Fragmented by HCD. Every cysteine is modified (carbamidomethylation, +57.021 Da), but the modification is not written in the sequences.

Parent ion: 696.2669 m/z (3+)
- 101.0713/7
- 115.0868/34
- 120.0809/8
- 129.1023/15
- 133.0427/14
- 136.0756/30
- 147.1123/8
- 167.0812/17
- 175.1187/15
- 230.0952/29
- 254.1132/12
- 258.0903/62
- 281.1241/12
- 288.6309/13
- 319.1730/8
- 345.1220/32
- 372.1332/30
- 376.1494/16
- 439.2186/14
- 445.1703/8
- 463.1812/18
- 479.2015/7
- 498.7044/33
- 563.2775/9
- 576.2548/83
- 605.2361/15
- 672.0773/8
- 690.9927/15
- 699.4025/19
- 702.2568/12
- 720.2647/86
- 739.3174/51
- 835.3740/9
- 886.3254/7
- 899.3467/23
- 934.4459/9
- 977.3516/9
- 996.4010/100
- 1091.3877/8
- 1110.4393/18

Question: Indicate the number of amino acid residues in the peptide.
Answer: Residues: 17.

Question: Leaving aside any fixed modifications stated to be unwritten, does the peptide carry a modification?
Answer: None to report.

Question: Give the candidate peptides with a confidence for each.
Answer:
1. PCSPYDPCNPCYPCGSR 99%

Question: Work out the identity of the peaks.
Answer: 175.1187 (y1) | 319.1730 (y3) | 479.2015 (y4) | 576.2548 (y5) | 288.6309 (y5^2+) | 739.3174 (y6) | 899.3467 (y7) | 996.4010 (y8) | 498.7044 (y8^2+) | 1110.4393 (y9) | 258.0903 (b2) | 345.1220 (b3) | 605.2361 (b5) | 720.2647 (b6) | 977.3516 (b8) | 1091.3877 (b9) | 702.2568 (b6-H2O) | 230.0952 (a2) | 372.1332 (int PCN) | 376.1494 (int PYD) | 463.1812 (int SPYD) | 133.0427 (C(cam) immonium) | 136.0756 (Y immonium)

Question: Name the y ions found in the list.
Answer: y1, y3, y4, y5, y6, y7, y8 and y9.

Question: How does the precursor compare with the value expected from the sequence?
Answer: theoretical_mz=696.2673; error=-0.6 ppm.

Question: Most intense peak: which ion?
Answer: m/z 996.4010 is due to y8, that is, the last 8 residues (PCYPCGSR), charge 1+.